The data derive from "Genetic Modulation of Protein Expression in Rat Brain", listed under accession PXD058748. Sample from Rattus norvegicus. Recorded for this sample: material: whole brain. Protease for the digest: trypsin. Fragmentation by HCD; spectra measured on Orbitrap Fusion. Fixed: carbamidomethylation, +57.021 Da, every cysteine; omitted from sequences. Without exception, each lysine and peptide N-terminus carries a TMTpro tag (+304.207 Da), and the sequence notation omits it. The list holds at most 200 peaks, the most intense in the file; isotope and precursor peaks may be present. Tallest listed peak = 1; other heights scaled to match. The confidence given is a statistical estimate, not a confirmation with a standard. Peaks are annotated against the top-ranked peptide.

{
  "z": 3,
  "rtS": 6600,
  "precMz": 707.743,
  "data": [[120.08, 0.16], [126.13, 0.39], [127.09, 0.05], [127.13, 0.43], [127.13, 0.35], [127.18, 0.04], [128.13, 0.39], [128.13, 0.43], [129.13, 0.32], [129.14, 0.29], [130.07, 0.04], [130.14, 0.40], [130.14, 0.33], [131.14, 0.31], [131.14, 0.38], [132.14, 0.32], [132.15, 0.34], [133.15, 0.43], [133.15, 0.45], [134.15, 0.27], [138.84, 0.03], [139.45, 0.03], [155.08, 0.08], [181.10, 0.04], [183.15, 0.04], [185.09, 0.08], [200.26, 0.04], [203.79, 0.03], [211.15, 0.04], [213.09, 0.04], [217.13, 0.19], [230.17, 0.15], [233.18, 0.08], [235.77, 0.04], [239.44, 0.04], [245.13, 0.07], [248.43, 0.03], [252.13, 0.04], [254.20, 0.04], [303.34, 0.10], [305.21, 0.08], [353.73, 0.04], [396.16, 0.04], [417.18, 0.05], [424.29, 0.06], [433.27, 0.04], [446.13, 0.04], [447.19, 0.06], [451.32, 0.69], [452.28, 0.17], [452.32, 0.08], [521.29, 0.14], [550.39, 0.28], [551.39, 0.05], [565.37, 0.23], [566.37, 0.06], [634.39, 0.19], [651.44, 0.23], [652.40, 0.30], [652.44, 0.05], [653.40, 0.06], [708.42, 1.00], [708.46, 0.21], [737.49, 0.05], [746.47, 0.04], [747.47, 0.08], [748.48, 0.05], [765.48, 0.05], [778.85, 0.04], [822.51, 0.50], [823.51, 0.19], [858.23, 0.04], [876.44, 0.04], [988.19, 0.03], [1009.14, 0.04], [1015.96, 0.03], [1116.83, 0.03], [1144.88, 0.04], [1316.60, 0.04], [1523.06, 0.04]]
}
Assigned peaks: y1 +K (451.32), y2 +V (550.39), y3 +T (651.44), b1 +F (452.28), b2 +L (565.37), b3 +S (652.40), b4 +L (765.48), b5 +G (822.51), b3-H2O (634.39), b4-H2O (747.47), a1 (424.29), a4 (737.49), int(GP-CO) (127.09), int(GP) (155.08), int(PF-CO) (217.13), int(PF) (245.13), int(PFSD) (447.19), F immonium (120.08), whole tag (305.21), reporter (126.13), reporter (127.13), reporter (127.13), reporter (128.13), reporter (128.13), reporter (129.13), reporter (129.14), reporter (130.14), reporter (130.14), reporter (131.14), reporter (131.14), reporter (132.14), reporter (132.15), reporter (133.15), reporter (133.15), reporter (134.15), y1 iso1 (452.32), y2 iso1 (551.39), b2 iso1 (566.37), y3 iso1 (652.44), b3 iso1 (653.40), b4-H2O iso1 (748.48), b5 iso1 (823.51)
Proposed sequence: FLSLGPFSDTTTVK
Match probability: 0.99
Modified residues: only the fixed ones
Formula: C86[13C]14H159N17[15N]4O28
Calculated monoisotopic mass: 2120.2015 Da
Share of listed intensity explained: 77%
Cleavages seen: 8 of 13
Protein: Cadherin-7 (Cdh7, Q5DWV2)
Organism: Rattus norvegicus
Neutral mass: 2120.207 Da